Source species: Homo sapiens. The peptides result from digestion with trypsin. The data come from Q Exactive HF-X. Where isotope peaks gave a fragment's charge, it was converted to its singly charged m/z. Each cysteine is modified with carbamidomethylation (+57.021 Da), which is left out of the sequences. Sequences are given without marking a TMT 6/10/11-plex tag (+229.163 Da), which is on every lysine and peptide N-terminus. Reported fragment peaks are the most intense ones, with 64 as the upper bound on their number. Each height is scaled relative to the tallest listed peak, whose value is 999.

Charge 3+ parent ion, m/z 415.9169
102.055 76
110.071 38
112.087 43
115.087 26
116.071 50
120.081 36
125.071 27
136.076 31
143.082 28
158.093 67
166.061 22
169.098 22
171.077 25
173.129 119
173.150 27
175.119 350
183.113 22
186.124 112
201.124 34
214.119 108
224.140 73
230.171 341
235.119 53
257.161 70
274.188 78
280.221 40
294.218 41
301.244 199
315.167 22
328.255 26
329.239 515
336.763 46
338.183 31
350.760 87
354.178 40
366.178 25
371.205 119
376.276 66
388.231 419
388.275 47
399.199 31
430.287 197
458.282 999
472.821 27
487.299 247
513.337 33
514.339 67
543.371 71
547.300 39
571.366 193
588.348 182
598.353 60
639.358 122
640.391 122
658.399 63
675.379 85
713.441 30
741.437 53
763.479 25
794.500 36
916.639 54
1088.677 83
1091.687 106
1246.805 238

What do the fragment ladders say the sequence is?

The precursor has m/z 415.9169 and charge 3+, which gives a neutral mass of 1244.729 Da.

y-ion series, C-terminus onward, starting at 19.018 (water plus a proton):
y1 175.119: +156.101 = R
y2 274.188: +99.069 = V
y3 388.231: +114.043 = N
y4 487.299: +99.068 = V
y5 588.348: +101.049 = T
y6 675.379: +87.031 = S
The whole peptide (MH+) lies 570.36 above the last y ion, matching a gap, not read here

b fragments, read from the N-terminus, starting with one proton (1.007):
b1 329.239: +328.232 = V with the terminal +229.16
b2 458.282: +129.043 = E
b3 571.366: +113.084 = L/I
b4 658.399: +87.033 = S

For the matched peptide, VELSTVNVR, the calculated mass is 1244.729 Da. The masses do not tell L from I, so that choice is not read from the ladders.

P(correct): 0.99
Ion assignments:
* 175.119 = y1
* 274.188 = y2
* 388.231 = y3
* 487.299 = y4
* 588.348 = y5
* 675.379 = y6
* 329.239 = b1
* 458.282 = b2
* 571.366 = b3
* 658.399 = b4
* 158.093 = y1-NH3
* 257.161 = y2-NH3
* 371.205 = y3-NH3
* 640.391 = b4-H2O
* 741.437 = b5-H2O
* 301.244 = a1
* 430.287 = a2
* 543.371 = a3
* 173.129 = internal LS-CO
* 183.113 = internal LS-H2O
* 186.124 = internal VN-CO
* 201.124 = internal LS
* 214.119 = internal VN
* 315.167 = internal TVN
* 102.055 = E immonium
* 112.087 = R-NH3 immonium
* 230.171 = intact tag